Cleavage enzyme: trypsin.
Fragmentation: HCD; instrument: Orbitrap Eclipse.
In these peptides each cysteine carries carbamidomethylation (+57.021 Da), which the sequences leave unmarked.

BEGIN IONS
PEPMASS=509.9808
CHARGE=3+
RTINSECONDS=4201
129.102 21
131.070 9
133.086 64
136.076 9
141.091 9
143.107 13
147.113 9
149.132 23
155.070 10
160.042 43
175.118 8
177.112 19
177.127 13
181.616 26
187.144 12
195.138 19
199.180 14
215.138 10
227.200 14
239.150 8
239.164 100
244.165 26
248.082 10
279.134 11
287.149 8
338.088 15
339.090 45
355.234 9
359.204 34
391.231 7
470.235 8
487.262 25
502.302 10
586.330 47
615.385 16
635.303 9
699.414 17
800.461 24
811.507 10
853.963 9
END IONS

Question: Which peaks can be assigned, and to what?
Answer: 175.118 -> y1 +R | 359.204 -> y3 +PS | 487.262 -> y4 +Q | 586.330 -> y5 +V | 699.414 -> y6 +I | 800.461 -> y7 +T | 355.234 -> b3 +LIQ | 502.302 -> b4 +F | 615.385 -> b5 +L | 470.235 -> y4-NH3 | 811.507 -> b7-H2O | 199.180 -> a2

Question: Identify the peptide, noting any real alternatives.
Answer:
* LIQFLITIVQPSR (secure)

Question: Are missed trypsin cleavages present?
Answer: Missed cleavages: none.